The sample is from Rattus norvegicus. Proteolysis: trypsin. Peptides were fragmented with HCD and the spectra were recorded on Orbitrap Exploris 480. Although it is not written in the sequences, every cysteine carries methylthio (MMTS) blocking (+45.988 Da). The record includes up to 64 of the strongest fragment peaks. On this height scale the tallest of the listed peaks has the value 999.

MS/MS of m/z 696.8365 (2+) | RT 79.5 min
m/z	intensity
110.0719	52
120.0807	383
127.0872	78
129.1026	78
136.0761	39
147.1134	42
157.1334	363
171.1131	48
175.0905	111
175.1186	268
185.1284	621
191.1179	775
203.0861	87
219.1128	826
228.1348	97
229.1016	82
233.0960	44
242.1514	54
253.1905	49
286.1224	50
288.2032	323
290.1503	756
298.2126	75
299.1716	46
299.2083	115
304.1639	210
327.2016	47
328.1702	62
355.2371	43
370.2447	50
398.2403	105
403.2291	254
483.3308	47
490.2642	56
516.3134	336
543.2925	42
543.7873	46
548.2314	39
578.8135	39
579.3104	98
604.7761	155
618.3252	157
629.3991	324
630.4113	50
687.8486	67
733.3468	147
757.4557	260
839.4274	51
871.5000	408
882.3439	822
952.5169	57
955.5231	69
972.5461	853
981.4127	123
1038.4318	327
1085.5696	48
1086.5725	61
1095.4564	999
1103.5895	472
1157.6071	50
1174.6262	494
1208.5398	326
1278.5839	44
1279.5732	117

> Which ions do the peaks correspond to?
175.1186 y1 +R
288.2032 y2 +I
403.2291 y3 +D
490.2642 y4 +S
618.3252 y5 +Q
733.3468 y6 +D
882.3439 y7 +C
981.4127 y8 +V
1038.4318 y9 +G
1095.4564 y10 +G
548.2314 y10²⁺
1208.5398 y11 +L
604.7761 y11²⁺
1279.5732 y12 +A
185.1284 b2 +IA
298.2126 b3 +L
355.2371 b4 +G
157.1334 a2
228.1348 int LGG
242.1514 int ALG
299.1716 int ALGG
327.2016 int LGGV

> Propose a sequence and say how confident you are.
IALGGVCDQSDIR [99%]

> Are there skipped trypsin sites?
Missed cleavages: none.

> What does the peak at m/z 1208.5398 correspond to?
What appears at m/z 1208.5398 is y11, namely the last 11 residues (LGGVCDQSDIR), charge 1+.

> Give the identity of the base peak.
The m/z 1095.4564 peak is y10, meaning the last 10 residues (GGVCDQSDIR), charge 1+.